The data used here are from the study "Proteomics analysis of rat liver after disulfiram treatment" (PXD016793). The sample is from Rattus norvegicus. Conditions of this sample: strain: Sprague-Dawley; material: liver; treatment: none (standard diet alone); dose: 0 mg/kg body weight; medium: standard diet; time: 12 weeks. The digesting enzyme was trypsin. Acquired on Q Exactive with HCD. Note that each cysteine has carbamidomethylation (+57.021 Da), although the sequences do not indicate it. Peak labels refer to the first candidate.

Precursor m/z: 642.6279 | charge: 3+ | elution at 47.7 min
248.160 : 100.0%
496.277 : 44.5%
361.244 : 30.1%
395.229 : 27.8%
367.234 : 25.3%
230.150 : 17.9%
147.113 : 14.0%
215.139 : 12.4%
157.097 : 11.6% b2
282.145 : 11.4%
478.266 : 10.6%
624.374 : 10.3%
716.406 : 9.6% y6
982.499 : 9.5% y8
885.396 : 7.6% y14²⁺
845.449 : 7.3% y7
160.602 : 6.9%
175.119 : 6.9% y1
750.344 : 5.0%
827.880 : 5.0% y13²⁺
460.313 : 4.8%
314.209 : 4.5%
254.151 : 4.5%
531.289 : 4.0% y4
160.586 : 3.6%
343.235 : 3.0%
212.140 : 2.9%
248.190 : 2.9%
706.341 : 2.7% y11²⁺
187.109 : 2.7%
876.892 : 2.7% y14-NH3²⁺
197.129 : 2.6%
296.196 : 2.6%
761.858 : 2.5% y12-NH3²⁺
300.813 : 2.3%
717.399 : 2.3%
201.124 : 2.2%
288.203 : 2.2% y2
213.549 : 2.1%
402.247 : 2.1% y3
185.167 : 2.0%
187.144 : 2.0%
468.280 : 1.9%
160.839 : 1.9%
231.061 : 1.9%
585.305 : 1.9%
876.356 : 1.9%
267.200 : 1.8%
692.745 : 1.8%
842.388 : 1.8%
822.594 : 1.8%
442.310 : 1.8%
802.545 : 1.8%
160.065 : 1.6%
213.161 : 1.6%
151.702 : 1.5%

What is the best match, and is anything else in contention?
* GVDDQENWHEGKENIR (very strong)